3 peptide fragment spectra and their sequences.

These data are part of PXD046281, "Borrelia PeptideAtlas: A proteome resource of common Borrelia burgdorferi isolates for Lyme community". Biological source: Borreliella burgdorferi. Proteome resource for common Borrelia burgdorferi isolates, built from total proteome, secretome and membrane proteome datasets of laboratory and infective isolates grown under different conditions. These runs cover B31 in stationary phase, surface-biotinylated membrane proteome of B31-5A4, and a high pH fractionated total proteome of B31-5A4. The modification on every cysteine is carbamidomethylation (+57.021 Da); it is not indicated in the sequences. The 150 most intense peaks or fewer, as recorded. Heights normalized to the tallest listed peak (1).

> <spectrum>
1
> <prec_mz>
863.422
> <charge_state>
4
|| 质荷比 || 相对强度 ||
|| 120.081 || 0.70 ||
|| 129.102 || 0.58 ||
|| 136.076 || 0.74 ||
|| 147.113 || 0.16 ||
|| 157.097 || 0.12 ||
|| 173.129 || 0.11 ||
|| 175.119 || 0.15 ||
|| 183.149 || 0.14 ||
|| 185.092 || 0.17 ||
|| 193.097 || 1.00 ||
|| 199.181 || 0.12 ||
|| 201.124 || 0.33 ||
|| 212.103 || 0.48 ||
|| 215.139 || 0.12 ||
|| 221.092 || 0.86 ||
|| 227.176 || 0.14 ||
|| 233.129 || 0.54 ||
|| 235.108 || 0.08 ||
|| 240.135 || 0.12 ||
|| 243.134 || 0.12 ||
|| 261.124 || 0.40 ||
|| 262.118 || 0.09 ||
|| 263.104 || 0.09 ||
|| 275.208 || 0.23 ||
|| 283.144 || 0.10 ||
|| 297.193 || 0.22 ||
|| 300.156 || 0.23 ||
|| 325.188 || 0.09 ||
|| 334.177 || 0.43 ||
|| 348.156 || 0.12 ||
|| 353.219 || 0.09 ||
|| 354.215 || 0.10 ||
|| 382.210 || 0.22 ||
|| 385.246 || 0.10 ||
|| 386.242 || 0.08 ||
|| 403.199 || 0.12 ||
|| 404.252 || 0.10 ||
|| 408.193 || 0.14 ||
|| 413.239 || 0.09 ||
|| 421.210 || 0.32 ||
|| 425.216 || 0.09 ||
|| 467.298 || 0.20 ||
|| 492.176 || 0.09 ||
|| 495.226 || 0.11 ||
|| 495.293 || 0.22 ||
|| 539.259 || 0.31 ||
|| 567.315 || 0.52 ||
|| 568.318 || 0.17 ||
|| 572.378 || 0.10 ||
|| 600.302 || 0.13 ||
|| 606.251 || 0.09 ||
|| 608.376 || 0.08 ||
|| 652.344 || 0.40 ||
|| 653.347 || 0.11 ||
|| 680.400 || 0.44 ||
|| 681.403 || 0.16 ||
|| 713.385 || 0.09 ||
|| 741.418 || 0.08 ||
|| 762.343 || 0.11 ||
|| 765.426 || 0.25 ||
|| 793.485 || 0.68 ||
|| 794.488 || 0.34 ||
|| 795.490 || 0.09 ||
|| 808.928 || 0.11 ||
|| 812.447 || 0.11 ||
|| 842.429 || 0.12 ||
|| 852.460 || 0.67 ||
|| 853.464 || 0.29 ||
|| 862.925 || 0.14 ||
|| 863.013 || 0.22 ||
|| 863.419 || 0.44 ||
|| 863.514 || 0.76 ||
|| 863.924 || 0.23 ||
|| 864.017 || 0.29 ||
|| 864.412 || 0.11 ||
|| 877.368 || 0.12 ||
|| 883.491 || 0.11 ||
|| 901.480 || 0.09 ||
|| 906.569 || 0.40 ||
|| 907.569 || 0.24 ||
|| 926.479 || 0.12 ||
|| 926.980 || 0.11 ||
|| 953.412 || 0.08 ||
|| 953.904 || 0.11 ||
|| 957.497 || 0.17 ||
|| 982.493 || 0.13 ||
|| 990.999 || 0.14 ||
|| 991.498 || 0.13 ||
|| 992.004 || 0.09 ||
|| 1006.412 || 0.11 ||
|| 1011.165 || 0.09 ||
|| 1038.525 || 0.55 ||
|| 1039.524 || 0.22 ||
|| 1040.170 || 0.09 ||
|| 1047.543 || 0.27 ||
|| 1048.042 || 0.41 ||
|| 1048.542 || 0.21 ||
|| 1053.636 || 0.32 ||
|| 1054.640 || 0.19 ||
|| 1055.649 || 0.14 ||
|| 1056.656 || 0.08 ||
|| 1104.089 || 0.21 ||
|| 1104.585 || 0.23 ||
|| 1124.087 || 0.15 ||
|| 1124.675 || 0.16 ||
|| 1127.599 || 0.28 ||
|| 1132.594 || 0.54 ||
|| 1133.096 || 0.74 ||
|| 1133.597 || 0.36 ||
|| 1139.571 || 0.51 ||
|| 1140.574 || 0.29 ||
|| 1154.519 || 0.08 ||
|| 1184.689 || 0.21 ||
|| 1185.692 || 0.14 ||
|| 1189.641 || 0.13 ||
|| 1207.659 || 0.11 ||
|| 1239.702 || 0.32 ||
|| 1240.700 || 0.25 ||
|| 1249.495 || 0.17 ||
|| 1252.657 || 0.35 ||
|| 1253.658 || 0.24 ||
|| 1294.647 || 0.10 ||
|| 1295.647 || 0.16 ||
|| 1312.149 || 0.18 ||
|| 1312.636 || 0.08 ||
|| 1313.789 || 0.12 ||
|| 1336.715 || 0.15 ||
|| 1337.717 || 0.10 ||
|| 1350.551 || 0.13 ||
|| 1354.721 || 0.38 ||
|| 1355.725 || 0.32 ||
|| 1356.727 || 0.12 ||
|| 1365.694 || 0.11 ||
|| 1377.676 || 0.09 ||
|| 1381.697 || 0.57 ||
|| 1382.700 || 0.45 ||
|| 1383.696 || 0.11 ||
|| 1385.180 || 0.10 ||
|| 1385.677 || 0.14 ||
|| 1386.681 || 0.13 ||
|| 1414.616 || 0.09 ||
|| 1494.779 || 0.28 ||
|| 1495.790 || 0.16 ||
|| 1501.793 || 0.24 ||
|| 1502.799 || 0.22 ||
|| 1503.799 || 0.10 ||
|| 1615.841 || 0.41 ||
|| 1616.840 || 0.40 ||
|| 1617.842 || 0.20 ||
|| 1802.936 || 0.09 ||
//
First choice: GYLSPYFSTNKENM(ox)SVNFDDAFILIYEKK with an M+1 precursor - 85%
PTMs: oxidation on M14
Calculated monoisotopic mass: 3448.6537 Da
Explained peaks: 120.081 -> imm F, 129.102 -> y1-H2O, 136.076 -> imm Y, 147.113 -> y1, 193.097 -> a2, 221.092 -> b2, 275.208 -> y2, 334.177 -> b3, 348.156 -> int(SPY), 386.242 -> y3-H2O, 403.199 -> b4-H2O, 404.252 -> y3, 408.193 -> int(PYF), 421.210 -> b4, 492.176 -> int(NFDD), 495.226 -> int(SPYF), 567.315 -> y4, 568.318 -> y4+i, 680.400 -> y5, 681.403 -> y5+i, 793.485 -> y6, 794.488 -> y6+i, 795.490 -> y6+2i, 901.480 -> y15²⁺, 906.569 -> y7, 907.569 -> y7+i, 1053.636 -> y8, 1054.640 -> y8+i, 1055.649 -> y8+2i, 1056.656 -> y8+3i, 1124.675 -> y9, 1239.702 -> y10, 1240.700 -> y10+i, 1336.715 -> y11-H2O, 1337.717 -> y11-H2O+i, 1354.721 -> y11, 1355.725 -> y11+i, 1356.727 -> y11+2i, 1385.180 -> y23²⁺, 1385.677 -> y23²⁺+i, 1501.793 -> y12, 1502.799 -> y12+i, 1503.799 -> y12+2i, 1615.841 -> y13, 1616.840 -> y13+i, 1617.842 -> y13+2i

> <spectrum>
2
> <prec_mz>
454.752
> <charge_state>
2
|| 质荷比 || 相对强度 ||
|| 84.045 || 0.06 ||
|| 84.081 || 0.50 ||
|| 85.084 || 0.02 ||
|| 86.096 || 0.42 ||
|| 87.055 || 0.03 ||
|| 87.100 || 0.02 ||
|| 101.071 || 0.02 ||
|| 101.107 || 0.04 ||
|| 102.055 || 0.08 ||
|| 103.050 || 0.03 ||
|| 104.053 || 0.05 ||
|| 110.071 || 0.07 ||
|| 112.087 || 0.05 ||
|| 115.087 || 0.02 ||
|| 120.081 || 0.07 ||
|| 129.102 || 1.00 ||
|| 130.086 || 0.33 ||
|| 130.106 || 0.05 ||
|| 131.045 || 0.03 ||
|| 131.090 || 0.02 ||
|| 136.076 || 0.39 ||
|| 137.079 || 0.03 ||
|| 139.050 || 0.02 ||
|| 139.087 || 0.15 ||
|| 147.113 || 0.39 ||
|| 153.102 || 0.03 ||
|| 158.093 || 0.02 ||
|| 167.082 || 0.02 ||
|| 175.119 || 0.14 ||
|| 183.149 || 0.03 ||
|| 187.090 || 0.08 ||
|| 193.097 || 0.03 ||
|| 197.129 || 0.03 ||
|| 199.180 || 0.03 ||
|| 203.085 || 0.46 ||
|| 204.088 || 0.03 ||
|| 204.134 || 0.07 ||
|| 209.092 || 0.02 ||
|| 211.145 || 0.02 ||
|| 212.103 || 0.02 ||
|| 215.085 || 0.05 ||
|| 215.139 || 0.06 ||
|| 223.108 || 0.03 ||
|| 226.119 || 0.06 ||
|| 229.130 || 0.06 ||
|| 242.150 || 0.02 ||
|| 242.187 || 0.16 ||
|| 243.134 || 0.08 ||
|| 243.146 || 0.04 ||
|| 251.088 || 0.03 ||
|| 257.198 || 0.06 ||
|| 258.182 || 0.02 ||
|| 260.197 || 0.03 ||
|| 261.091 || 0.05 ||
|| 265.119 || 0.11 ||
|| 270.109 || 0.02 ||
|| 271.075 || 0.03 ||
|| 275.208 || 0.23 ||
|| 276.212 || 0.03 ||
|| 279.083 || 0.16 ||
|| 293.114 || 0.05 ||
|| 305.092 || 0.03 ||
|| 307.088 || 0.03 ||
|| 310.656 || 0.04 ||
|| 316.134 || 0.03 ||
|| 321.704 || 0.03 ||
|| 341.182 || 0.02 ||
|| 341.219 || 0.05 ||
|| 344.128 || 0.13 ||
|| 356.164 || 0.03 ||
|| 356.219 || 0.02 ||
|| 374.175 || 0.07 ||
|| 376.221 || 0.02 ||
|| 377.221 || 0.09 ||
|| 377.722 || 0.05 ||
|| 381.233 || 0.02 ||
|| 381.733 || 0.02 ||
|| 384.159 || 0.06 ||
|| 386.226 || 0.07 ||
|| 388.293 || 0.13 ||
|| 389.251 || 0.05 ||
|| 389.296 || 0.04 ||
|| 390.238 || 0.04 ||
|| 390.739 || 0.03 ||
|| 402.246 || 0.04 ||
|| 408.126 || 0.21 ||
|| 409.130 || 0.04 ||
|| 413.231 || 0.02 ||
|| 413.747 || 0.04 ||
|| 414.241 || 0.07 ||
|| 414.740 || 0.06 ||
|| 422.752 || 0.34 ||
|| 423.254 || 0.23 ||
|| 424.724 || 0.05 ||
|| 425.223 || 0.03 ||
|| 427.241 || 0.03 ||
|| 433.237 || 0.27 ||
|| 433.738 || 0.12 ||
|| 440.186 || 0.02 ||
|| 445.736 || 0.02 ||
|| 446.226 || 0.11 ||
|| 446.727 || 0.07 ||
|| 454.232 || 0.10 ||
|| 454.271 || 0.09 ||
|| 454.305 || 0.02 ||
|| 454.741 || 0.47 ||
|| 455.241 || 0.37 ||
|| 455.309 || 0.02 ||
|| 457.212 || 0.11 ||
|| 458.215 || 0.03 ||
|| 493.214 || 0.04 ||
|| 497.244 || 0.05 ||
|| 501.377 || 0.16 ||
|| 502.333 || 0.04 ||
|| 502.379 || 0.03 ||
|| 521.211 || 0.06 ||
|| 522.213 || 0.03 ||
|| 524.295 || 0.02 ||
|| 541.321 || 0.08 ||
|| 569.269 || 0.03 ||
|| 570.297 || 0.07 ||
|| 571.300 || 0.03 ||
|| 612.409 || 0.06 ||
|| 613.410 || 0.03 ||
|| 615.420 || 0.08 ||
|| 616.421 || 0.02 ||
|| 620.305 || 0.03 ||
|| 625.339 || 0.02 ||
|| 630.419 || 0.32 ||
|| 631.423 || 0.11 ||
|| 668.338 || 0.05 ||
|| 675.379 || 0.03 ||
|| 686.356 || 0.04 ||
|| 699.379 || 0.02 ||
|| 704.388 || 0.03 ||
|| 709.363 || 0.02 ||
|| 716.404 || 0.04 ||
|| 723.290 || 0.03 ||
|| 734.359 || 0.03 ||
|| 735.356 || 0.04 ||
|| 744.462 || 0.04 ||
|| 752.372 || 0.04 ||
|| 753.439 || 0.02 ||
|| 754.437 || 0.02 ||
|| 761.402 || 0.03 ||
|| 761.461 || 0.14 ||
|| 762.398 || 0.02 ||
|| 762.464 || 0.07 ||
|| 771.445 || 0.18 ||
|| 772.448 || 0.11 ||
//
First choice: M(ox)MEILKK - 98%
PTMs: oxidation on M1
Calculated monoisotopic mass: 907.4871 Da
Explained peaks: 84.045 -> imm E-H2O, 84.081 -> imm K-NH3, 85.084 -> imm K-NH3+i, 86.096 -> imm L/I, 87.100 -> imm L/I+i, 101.107 -> imm K, 102.055 -> imm E, 104.053 -> imm M, 129.102 -> y1-H2O, 130.086 -> y1-NH3, 130.106 -> y1-H2O+i, 131.090 -> y1-NH3+i, 147.113 -> y1, 215.085 -> b2-CH4SO, 251.088 -> a2, 257.198 -> y2-H2O, 258.182 -> y2-NH3, 275.208 -> y2, 276.212 -> y2+i, 279.083 -> b2, 344.128 -> b3-CH4SO, 356.164 -> int(MEI-H2O), 356.219 -> int(EIL), 374.175 -> int(MEI), 381.233 -> y6²⁺, 388.293 -> y3, 389.296 -> y3+i, 408.126 -> b3, 409.130 -> b3+i, 422.752 -> precursor-CH4SO²⁺, 423.254 -> precursor-CH4SO²⁺+i, 457.212 -> b4-CH4SO, 458.215 -> b4-CH4SO+i, 493.214 -> a4, 501.377 -> y4, 502.379 -> y4+i, 521.211 -> b4, 522.213 -> b4+i, 570.297 -> b5-CH4SO, 571.300 -> b5-CH4SO+i, 612.409 -> y5-H2O, 613.410 -> y5-H2O+i, 630.419 -> y5, 631.423 -> y5+i, 761.461 -> y6, 762.464 -> y6+i

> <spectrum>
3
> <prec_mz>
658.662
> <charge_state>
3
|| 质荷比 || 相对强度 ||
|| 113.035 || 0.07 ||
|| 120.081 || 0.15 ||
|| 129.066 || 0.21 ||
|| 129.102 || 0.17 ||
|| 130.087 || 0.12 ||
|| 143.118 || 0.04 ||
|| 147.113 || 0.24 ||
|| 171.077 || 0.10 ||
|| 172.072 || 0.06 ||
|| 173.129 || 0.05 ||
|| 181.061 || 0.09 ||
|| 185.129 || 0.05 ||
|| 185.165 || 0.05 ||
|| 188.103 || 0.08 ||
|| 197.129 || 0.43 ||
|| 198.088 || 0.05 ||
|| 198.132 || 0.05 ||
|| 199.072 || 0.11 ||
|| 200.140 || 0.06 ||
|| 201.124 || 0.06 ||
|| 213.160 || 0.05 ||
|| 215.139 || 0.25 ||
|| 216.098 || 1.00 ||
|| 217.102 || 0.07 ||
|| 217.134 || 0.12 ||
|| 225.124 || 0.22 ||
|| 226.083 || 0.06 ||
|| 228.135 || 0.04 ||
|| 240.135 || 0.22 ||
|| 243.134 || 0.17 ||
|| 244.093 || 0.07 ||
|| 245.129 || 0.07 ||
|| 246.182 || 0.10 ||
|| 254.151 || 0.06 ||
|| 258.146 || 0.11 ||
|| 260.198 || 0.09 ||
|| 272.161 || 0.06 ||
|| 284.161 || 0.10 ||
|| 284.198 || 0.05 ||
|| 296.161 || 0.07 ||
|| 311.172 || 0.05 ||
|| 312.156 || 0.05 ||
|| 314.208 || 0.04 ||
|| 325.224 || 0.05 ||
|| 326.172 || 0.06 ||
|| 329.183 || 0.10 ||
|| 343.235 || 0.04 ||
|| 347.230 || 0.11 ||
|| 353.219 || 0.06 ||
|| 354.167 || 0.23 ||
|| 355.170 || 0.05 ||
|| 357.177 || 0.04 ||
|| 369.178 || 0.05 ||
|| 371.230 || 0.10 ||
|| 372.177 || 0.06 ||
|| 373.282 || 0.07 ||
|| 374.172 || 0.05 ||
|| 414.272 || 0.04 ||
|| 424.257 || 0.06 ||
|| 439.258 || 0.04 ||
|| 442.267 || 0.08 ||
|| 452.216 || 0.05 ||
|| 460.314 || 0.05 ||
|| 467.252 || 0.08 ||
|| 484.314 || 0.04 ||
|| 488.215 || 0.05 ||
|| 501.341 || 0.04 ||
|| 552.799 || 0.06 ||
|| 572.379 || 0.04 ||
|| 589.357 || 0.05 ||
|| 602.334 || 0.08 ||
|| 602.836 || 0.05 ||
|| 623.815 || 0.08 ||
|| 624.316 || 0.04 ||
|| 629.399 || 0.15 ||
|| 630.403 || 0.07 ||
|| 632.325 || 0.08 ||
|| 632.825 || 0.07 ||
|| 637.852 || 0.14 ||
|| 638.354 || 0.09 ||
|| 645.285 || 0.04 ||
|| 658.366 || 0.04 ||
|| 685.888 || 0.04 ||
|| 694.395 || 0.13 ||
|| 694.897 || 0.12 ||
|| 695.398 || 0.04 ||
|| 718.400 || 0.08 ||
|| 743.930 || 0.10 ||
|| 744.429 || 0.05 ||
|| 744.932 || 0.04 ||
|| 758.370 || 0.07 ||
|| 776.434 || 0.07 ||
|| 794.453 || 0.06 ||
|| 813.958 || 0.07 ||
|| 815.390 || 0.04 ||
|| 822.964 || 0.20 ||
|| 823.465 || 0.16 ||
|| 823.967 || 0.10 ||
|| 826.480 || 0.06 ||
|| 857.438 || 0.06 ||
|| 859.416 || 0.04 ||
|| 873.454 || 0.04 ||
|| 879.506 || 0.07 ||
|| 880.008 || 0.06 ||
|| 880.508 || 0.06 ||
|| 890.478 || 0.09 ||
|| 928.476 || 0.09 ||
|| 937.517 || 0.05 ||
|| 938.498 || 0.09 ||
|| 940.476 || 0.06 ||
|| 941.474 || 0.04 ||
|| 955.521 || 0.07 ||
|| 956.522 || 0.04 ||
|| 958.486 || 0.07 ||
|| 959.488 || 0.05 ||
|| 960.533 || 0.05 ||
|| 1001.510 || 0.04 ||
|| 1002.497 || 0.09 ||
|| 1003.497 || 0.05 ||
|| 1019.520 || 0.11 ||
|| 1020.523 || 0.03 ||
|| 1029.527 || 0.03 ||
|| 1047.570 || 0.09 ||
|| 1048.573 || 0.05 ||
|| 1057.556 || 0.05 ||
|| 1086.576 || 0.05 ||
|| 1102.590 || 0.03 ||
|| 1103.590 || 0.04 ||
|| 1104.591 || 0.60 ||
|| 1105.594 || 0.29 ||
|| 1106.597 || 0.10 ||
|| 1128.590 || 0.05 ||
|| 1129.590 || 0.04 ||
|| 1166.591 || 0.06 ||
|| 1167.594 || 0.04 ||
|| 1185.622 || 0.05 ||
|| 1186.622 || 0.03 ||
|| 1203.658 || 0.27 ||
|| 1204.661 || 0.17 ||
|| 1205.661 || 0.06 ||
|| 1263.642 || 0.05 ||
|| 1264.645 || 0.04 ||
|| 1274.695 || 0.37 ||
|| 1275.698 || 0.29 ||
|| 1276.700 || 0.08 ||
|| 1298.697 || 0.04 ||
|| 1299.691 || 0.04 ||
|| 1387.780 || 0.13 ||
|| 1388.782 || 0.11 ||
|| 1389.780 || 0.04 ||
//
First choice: (pyro)-EIELENPFENM(ox)GAQLLK with an M+1 precursor - 90%
PTMs: cyclisation to pyroglutamate on the N-terminus and oxidation on M11
Calculated monoisotopic mass: 1971.9612 Da
Explained peaks: 120.081 -> imm F, 129.102 -> y1-H2O, 130.087 -> y1-NH3, 147.113 -> y1, 197.129 -> a2, 198.132 -> a2+i, 225.124 -> b2, 260.198 -> y2, 326.172 -> a3, 354.167 -> b3, 355.170 -> b3+i, 357.177 -> int(LEN), 372.177 -> int(ELE), 373.282 -> y3, 374.172 -> int(PFE), 439.258 -> a4, 467.252 -> b4, 484.314 -> y4-NH3, 488.215 -> int(ENPF), 501.341 -> y4, 572.379 -> y5, 623.815 -> y11-NH3²⁺, 624.316 -> y11-NH3²⁺+i, 629.399 -> y6, 630.403 -> y6+i, 632.325 -> y11²⁺, 632.825 -> y11²⁺+i, 776.434 -> y7, 826.480 -> y8-CH4SO, 873.454 -> y8-NH3, 890.478 -> y8, 955.521 -> y9-CH4SO, 956.522 -> y9-CH4SO+i, 1001.510 -> y9-H2O, 1002.497 -> y9-NH3, 1003.497 -> y9-NH3+i, 1019.520 -> y9, 1020.523 -> y9+i, 1102.590 -> y10-CH4SO, 1103.590 -> y10-CH4SO+i, 1166.591 -> y10, 1167.594 -> y10+i, 1263.642 -> y11, 1264.645 -> y11+i